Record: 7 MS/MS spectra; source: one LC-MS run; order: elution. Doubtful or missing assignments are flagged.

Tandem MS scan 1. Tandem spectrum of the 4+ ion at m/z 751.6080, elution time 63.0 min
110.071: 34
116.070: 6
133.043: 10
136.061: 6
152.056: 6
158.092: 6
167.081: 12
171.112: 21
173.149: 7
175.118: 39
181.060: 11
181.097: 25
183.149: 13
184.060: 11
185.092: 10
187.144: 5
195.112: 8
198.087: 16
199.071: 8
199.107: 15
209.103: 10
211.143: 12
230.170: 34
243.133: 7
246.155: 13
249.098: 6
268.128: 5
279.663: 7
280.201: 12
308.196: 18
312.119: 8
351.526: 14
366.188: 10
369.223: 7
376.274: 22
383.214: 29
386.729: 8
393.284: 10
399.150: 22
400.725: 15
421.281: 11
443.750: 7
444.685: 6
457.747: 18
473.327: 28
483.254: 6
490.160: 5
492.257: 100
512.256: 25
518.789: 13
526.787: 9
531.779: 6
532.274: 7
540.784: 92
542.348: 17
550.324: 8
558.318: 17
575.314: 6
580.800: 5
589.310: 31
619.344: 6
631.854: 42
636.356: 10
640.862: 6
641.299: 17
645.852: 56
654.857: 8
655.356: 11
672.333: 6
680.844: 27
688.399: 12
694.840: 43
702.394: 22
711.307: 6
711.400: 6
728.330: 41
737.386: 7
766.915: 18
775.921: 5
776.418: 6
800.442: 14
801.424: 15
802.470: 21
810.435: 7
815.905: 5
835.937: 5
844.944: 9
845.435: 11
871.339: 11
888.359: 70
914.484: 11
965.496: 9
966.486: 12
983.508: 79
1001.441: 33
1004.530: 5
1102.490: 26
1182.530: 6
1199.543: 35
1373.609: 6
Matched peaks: {"175.118": "y1 +R", "246.155": "y2 +A", "383.214": "y3 +H", "512.256": "y4 +E", "641.299": "y5 +E", "728.330": "y6 +S", "888.359": "y7 +C[Carbamidomethyl]", "444.685": "y7++", "1001.441": "y8 +L", "1102.490": "y9 +T", "1199.543": "y10 +P", "1373.609": "y12 +SS", "558.318": "b3 +[TMT6plex]-GRD", "279.663": "b3++", "800.442": "b5 +LE", "400.725": "b5++", "914.484": "b6 +N", "457.747": "b6++", "694.840": "b10++", "815.905": "b12++ +IE", "158.092": "y1-NH3", "366.188": "y3-NH3", "711.307": "y6-NH3", "871.339": "y7-NH3", "983.508": "b7-H3PO4", "492.257": "b7-H3PO4++", "540.784": "b8-H3PO4++", "589.310": "b9-H3PO4++", "645.852": "b10-H3PO4++", "702.394": "b11-H3PO4++", "766.915": "b12-H3PO4++", "810.435": "b13-H3PO4++", "167.081": "int. SP-H2O", "171.112": "int. PT-CO", "181.097": "int. PT-H2O", "183.149": "int. PL-CO", "185.092": "int. SP", "195.112": "int. PP", "199.107": "int. PT", "209.103": "int. HA", "211.143": "int. PL", "243.133": "int. LE", "308.196": "int. PPL", "421.281": "int. PPLI", "550.324": "int. PPLIE", "110.071": "H immonium", "133.043": "C(cam) immonium", "230.170": "tag ion"}
Matches:
1. [TMT6plex]-GRDLENS[Phospho]PPLIESSPTLC[Carbamidomethyl]SEEHAR | 99%
Elemental formula: C119[13C]4H201N35[15N]O47PS
Calculated monoisotopic mass: 3002.4008 Da
Cleavages seen: 15 of 23
Order not shown by the fragments: G1-D3, L4-E5, S7-L10, I11-E12

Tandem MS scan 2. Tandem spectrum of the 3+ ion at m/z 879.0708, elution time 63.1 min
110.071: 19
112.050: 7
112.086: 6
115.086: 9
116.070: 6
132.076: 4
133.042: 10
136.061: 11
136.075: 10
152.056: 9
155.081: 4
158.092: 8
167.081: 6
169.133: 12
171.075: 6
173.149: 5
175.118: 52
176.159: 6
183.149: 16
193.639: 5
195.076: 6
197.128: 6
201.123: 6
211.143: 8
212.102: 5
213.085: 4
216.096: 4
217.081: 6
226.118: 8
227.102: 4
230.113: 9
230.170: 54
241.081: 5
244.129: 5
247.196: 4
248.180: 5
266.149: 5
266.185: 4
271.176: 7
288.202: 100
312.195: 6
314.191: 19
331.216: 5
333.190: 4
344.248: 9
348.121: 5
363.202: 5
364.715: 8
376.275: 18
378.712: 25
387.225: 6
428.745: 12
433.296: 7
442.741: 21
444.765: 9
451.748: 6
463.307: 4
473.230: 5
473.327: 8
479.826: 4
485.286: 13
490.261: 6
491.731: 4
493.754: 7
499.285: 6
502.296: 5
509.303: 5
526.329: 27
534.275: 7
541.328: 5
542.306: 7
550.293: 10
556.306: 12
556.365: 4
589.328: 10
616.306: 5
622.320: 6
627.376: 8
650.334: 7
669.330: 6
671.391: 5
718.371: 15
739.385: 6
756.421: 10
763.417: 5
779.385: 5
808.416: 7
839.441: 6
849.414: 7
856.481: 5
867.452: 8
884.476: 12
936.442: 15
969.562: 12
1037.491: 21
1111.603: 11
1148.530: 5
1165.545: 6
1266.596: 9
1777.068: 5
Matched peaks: {"175.118": "y1 +R", "288.202": "y2 +L", "490.261": "y4 +SD", "589.328": "y5 +V", "718.371": "y6 +E", "849.414": "y7 +M", "936.442": "y8 +S", "1037.491": "y9 +T", "1165.545": "y10 +Q", "1266.596": "y11 +T", "193.639": "b1++ +[TMT6plex]-R", "491.731": "b6++", "158.092": "y1-NH3", "271.176": "y2-NH3", "473.230": "y4-NH3", "1148.530": "y10-NH3", "541.328": "b3-NH3", "627.376": "b4-H3PO4", "314.191": "b4-H3PO4++", "756.421": "b5-H3PO4", "378.712": "b5-H3PO4++", "884.476": "b6-H3PO4", "442.741": "b6-H3PO4++", "499.285": "b7-H3PO4++", "1111.603": "b8-H3PO4", "556.306": "b8-H3PO4++", "212.102": "int. TQ-H2O", "230.113": "int. TQ", "348.121": "int. SME", "112.086": "R-NH3 immonium", "133.042": "C(cam) immonium", "230.170": "tag ion"}
Matches:
1. [TMT6plex]-RTAS[Phospho]EQINC[Carbamidomethyl]TQTSMEVSDLR | 95%
Elemental formula: C99[13C]4H177N31[15N]O42PS2
Calculated monoisotopic mass: 2634.1982 Da
Cleavages seen: 12 of 19
Order not shown by the fragments: T2-Q6, I7-C9, S17-D18

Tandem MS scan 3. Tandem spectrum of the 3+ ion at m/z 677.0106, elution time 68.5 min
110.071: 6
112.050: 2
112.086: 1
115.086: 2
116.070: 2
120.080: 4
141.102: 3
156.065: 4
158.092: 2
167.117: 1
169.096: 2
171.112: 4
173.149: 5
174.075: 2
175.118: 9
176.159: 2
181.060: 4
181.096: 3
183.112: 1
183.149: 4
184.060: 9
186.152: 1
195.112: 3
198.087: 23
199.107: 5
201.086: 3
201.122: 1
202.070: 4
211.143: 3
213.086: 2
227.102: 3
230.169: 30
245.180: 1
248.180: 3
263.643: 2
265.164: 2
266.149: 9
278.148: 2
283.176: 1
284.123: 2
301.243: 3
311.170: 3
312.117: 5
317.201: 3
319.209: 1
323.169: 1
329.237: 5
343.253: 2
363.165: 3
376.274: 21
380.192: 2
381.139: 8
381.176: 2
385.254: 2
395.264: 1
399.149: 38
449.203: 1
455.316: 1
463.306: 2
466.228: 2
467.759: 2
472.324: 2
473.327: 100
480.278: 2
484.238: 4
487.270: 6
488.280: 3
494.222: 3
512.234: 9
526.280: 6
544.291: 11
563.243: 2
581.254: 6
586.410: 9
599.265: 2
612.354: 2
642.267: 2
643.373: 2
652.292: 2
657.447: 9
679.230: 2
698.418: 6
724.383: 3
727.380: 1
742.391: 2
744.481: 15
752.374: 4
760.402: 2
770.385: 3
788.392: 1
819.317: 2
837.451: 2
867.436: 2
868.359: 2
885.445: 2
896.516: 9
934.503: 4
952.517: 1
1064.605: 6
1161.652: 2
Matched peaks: {"175.118": "y1 +R", "488.280": "y4 +LAE", "698.418": "y6 +PL", "896.516": "y8 +PT", "1064.605": "y10 +PA", "1161.652": "y11 +P", "317.201": "b1 +[TMT6plex]-S", "642.267": "b4 +ST[Phospho]G", "868.359": "b6 +PE", "158.092": "y1-NH3", "487.270": "b3-H3PO4", "544.291": "b4-H3PO4", "770.385": "b6-H3PO4", "867.436": "b7-H3PO4", "112.086": "R-NH3 immonium", "230.169": "tag ion"}
Matches:
1. [TMT6plex]-SST[Phospho]GPEPPAPTPLLAER | 45%
2. [TMT6plex]-SS[Phospho]TGPEPPAPTPLLAER | 45%
Too few site-determining ions to place the modification firmly.

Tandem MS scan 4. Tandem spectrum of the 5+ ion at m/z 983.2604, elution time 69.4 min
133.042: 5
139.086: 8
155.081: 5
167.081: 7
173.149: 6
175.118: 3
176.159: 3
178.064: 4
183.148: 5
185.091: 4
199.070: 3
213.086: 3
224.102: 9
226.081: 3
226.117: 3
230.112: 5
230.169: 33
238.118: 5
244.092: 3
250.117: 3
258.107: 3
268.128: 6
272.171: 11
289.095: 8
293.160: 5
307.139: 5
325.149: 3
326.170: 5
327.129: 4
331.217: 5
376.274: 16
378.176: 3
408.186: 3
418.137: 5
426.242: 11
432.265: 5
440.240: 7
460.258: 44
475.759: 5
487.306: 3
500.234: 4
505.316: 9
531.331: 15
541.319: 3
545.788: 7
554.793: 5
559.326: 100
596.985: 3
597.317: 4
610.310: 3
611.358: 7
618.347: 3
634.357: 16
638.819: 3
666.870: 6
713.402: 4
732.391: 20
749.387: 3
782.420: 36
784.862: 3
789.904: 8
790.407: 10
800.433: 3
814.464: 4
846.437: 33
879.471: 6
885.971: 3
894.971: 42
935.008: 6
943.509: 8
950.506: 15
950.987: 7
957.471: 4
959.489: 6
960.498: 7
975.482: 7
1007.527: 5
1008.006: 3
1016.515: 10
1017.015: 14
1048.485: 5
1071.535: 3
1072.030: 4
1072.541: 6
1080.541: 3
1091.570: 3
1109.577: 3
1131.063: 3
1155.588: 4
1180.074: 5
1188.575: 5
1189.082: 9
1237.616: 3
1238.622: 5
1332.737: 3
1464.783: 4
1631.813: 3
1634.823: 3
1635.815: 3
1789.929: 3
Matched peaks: {"376.274": "y1 +K[TMT6plex]", "505.316": "y2 +E", "634.357": "y3 +E", "749.387": "y4 +D", "846.437": "y5 +P", "975.482": "y6 +E", "1332.737": "y7 +K[TMT6plex]", "666.870": "y7++", "732.391": "y8++ +M", "789.904": "y9++ +D", "894.971": "y11++ +PL", "596.985": "y11+++", "959.489": "y12++ +E", "1016.515": "y13++ +N", "1080.541": "y14++ +Q", "1131.063": "y15++ +T", "1188.575": "y16++ +D", "331.217": "b1 +[TMT6plex]-T", "460.258": "b2 +E", "559.326": "b3 +V", "713.402": "b5 +PG", "1048.485": "b8 +S[Phospho]PA", "487.306": "y2-H2O", "957.471": "y6-H2O", "885.971": "y11-H2O++", "950.987": "y12-NH3++", "1008.006": "y13-NH3++", "1071.535": "y14-H2O++", "1072.030": "y14-NH3++", "1180.074": "y16-NH3++", "541.319": "b3-H2O", "782.420": "b6-H3PO4", "879.471": "b7-H3PO4", "950.506": "b8-H3PO4", "1007.527": "b9-H3PO4", "1237.616": "b11-H3PO4", "432.265": "a2", "531.331": "a3", "155.081": "int. PG", "167.081": "int. PS-H2O", "185.091": "int. PS", "213.086": "int. PD", "226.081": "int. NE-H2O", "226.117": "int. PAG", "230.112": "int. TQ", "244.092": "int. NE", "258.107": "int. QE", "289.095": "int. C[Carbamidomethyl]Q", "326.170": "int. EVP", "418.137": "int. C[Carbamidomethyl]QE", "500.234": "int. PSTVD", "618.347": "int. MK[TMT6plex]E", "814.464": "int. PLDMK[TMT6plex]", "943.509": "int. PLDMK[TMT6plex]E", "133.042": "C(cam) immonium", "230.169": "tag ion", "597.317": "y11+++ iso1", "790.407": "y9++ iso1", "1017.015": "y13++ iso1", "1072.541": "y14-NH3++ iso1", "1189.082": "y16++ iso1"}
Matches:
1. [TMT6plex]-TEVPGS[Phospho]PAGTEGNC[Carbamidomethyl]QEATGPSTVDTQNEPLDMK[TMT6plex]EPDEEK[TMT6plex] | 99%
Elemental formula: C192[13C]12H327N49[15N]3O81PS2
Calculated monoisotopic mass: 4911.2560 Da
Cleavages seen: 20 of 38
Order not shown by the fragments: P4-G5, S6-A8, G9-V23, P29-L30

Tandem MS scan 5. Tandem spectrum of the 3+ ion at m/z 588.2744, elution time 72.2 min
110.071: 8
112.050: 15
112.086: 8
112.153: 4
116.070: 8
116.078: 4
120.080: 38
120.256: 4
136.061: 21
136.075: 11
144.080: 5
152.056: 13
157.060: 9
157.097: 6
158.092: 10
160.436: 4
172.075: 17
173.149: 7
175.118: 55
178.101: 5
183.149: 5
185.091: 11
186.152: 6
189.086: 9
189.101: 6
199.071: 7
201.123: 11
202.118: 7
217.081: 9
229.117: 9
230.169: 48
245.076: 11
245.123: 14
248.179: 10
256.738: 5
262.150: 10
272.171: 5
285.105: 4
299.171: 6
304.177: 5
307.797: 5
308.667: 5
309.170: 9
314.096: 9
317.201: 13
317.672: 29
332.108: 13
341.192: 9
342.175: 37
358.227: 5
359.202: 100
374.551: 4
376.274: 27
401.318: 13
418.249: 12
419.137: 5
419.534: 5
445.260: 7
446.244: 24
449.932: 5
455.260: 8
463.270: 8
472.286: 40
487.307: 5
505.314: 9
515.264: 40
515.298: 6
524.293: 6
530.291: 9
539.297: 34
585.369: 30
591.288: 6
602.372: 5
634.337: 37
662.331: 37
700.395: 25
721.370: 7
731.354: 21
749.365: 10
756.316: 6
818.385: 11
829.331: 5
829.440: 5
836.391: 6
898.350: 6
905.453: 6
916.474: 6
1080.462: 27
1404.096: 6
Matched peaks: {"175.118": "y1 +R", "262.150": "y2 +S", "359.202": "y3 +P", "472.286": "y4 +I", "585.369": "y5 +L", "700.395": "y6 +D", "829.440": "y7 +E", "916.474": "y8 +S", "317.201": "b1 +[TMT6plex]-S", "446.244": "b2 +E", "158.092": "y1-NH3", "245.123": "y2-NH3", "341.192": "y3-H2O", "342.175": "y3-NH3", "455.260": "y4-NH3", "515.264": "b3-H3PO4", "662.331": "b4-H3PO4", "749.365": "b5-H3PO4", "829.331": "b5-H2O", "836.391": "b6-H3PO4", "1080.462": "b8-H3PO4", "418.249": "a2", "157.097": "int. PS-CO", "185.091": "int. PS", "189.086": "int. SE-CO", "199.071": "int. SE-H2O", "201.123": "int. DL-CO", "217.081": "int. SE", "229.117": "int. DL", "245.076": "int. ED", "314.096": "int. SED-H2O", "332.108": "int. SED", "419.137": "int. SSED", "112.086": "R-NH3 immonium", "120.080": "F immonium", "230.169": "tag ion"}
Matches:
1. [TMT6plex]-SES[Phospho]FSSEDLIPSR | 95%
Elemental formula: C69[13C]4H117N17[15N]O30P
Calculated monoisotopic mass: 1761.8025 Da
Cleavages seen: 10 of 12
Order not shown by the fragments: S3-S5

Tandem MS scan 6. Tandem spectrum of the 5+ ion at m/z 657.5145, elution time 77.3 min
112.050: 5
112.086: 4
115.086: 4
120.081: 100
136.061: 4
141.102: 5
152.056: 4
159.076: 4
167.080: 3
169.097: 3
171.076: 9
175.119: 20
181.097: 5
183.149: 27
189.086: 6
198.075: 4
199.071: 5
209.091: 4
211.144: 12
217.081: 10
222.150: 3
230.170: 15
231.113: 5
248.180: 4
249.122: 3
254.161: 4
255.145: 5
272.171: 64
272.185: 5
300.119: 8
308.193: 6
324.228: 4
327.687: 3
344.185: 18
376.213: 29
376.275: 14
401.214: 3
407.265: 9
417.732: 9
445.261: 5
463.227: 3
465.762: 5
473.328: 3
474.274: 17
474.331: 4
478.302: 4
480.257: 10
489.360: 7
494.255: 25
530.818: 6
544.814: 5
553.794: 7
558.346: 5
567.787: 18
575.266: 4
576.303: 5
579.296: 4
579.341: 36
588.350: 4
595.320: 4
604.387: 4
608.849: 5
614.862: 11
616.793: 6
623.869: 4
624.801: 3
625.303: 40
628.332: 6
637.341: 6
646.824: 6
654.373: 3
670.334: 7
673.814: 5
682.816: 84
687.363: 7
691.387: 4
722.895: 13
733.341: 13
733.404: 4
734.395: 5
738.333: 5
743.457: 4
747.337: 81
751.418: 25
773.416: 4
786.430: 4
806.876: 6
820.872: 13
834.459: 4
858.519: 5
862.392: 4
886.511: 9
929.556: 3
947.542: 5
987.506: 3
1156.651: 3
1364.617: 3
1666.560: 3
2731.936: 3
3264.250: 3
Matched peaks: {"175.119": "y1 +R", "272.171": "y2 +P", "401.214": "y3 +E", "654.373": "y5 +PR", "327.687": "y5++", "751.418": "y6 +P", "376.213": "y6++", "628.332": "y10++", "222.150": "b2++ +[TMT6plex]-GR", "687.363": "b4 +ED", "344.185": "b4++", "786.430": "b5 +V", "987.506": "b7 +SN", "494.255": "b7++", "567.787": "b8++ +F", "625.303": "b9++ +D", "1364.617": "b10 +D", "682.816": "b10++", "747.337": "b11++ +E", "820.872": "b12++ +F", "254.161": "y2-H2O", "255.145": "y2-NH3", "637.341": "y5-NH3", "733.404": "y6-H2O", "734.395": "y6-NH3", "834.459": "y7-H3PO4", "417.732": "y7-H3PO4++", "947.542": "y8-H3PO4", "474.274": "y8-H3PO4++", "530.818": "y9-H3PO4++", "579.341": "y10-H3PO4++", "614.862": "y11-H3PO4++", "722.895": "y13-H3PO4++", "773.416": "y14-H3PO4++", "670.334": "b4-NH3", "616.793": "b9-NH3++", "673.814": "b10-H2O++", "738.333": "b11-H2O++", "862.392": "b13-H2O++", "141.102": "int. AP-CO", "169.097": "int. AP", "171.076": "int. TS-H2O", "183.149": "int. PI-CO", "189.086": "int. TS", "199.071": "int. SE-H2O", "211.144": "int. PI", "217.081": "int. SE", "231.113": "int. FT-H2O", "249.122": "int. FT", "324.228": "int. PIL", "480.257": "int. PPRE", "112.086": "R-NH3 immonium", "120.081": "F immonium", "230.170": "tag ion"}
Matches:
1. [TMT6plex]-GREDVSNFDDEFTSEAPILT[Phospho]PPREPR | 99%
Elemental formula: C136[13C]4H217N37[15N]O51P
Calculated monoisotopic mass: 3282.5397 Da
Cleavages seen: 15 of 25
Order not shown by the fragments: G1-R2, E3-D4, S6-N7, T13-A16, P17-T20, P22-R23

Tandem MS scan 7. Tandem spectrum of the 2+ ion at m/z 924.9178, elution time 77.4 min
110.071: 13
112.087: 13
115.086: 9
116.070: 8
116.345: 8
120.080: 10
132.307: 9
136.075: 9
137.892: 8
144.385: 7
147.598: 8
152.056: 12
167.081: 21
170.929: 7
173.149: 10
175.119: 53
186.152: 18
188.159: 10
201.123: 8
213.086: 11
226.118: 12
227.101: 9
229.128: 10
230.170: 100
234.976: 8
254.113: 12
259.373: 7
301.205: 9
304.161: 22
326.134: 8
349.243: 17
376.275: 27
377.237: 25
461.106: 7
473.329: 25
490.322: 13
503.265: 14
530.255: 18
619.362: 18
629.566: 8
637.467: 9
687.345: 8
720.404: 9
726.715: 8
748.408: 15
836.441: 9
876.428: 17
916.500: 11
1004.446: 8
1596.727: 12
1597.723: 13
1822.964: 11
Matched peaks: {"175.119": "y1 +R", "304.161": "y2 +E", "530.255": "y4 +PE", "377.237": "b1 +[TMT6plex]-F", "490.322": "b2 +L", "619.362": "b3 +E", "748.408": "b4 +E", "916.500": "b6-H3PO4", "349.243": "a1", "112.087": "R-NH3 immonium", "120.080": "F immonium", "230.170": "tag ion"}
Matches:
1. [TMT6plex]-FLEES[Phospho]VSMSPEER | 45%
2. [TMT6plex]-FLEESVSMS[Phospho]PEER | 40%
3. [TMT6plex]-FLEESVS[Phospho]MSPEER | 10%
Too few site-determining ions to place the modification firmly.

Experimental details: The sample is from Homo sapiens. Protease used: trypsin. Note that the instrument was Q Exactive.